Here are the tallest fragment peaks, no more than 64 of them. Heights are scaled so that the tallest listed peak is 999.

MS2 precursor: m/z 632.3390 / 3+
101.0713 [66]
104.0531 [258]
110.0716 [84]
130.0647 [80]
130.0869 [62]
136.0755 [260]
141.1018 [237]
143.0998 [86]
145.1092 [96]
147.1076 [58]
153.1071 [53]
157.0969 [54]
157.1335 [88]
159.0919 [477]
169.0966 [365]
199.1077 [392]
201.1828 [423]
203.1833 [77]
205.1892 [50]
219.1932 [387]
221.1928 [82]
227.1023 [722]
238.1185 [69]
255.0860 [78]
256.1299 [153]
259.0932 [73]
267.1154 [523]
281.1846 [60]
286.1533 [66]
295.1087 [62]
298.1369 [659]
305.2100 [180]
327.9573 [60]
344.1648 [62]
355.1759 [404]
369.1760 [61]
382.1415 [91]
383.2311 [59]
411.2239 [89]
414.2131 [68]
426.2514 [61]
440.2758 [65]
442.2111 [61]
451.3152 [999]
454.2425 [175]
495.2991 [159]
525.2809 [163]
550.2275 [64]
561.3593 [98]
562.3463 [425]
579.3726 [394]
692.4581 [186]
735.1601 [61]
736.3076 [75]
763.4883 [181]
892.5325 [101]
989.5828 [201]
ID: M[Oxidation]YAPAWVAPEALQK[iTRAQ8plex] (0.50); MYAP[Oxidation]AWVAPEALQK[iTRAQ8plex] (0.45); MYAPAW[Oxidation]VAPEALQK[iTRAQ8plex] (0.05)
Precursor neutral mass: 1893.995 Da
Interpreted peaks (best match):
451.3152 y1
298.1369 APE internal
159.0919 imm(W)
562.3463 y2-NH3
355.1759 PAW internal
579.3726 y2
136.0755 imm(Y)
104.0531 imm(M)
989.5828 y6
692.4581 y3
763.4883 y4
305.2100 tag ion
454.2425 PAWV internal
525.2809 PAWVA internal
495.2991 y6^2+
892.5325 y5
561.3593 y2-H2O
382.1415 b3
411.2239 PEAL internal
736.3076 b6
101.0713 imm(Q)
550.2275 b5
369.1760 APEA internal

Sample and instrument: The peptides result from digestion with trypsin. These spectra were measured on Q Exactive.